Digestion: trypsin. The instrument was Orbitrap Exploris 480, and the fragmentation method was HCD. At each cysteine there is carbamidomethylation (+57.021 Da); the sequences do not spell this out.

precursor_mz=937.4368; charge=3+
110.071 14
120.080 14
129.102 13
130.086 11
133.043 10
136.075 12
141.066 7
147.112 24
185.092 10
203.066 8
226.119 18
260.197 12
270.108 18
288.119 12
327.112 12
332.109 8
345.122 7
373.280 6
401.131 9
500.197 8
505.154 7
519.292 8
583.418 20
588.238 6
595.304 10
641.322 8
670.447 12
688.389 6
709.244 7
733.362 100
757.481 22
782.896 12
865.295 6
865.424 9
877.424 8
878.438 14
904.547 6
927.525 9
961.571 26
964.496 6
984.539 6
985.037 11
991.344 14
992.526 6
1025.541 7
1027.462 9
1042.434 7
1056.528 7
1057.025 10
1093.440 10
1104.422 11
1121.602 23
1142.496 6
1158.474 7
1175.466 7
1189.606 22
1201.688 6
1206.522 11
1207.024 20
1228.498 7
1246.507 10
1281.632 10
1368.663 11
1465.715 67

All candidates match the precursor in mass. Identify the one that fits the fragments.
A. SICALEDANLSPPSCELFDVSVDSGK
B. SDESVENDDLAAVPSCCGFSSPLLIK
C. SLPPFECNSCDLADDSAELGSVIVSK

B; SDESVENDDLAAVPSCCGFSSPLLIK. b and y ions matched to peaks: 2 for A, 21 for B and 1 for C.

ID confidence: very strong
Identified fragments:
| m/z | ion |
|---|---|
| 120.080 | Imm-F |
| 129.102 | y1-H2O |
| 130.086 | y1-NH3 |
| 133.043 | Imm-C(cam) |
| 147.112 | y1 |
| 185.092 | internal PS |
| 203.066 | b2 |
| 260.197 | y2 |
| 327.112 | internal PSC-H2O |
| 332.109 | b3 |
| 345.122 | internal PSC |
| 373.280 | y3 |
| 401.131 | b4-H2O |
| 500.197 | b5-H2O |
| 505.154 | internal PSCC |
| 583.418 | y5 |
| 641.322 | y11++ |
| 670.447 | y6 |
| 709.244 | internal PSCCGF |
| 733.362 | y13++ |
| 757.481 | y7 |
| 782.896 | y14++ |
| 904.547 | y8 |
| 961.571 | y9 |
| 991.344 | b9 |
| 1104.422 | b10 |
| 1121.602 | y10 |
| 1175.466 | b11 |
| 1228.498 | b12-H2O |
| 1246.507 | b12 |
| 1281.632 | y11 |
| 1368.663 | y12 |
| 1465.715 | y13 |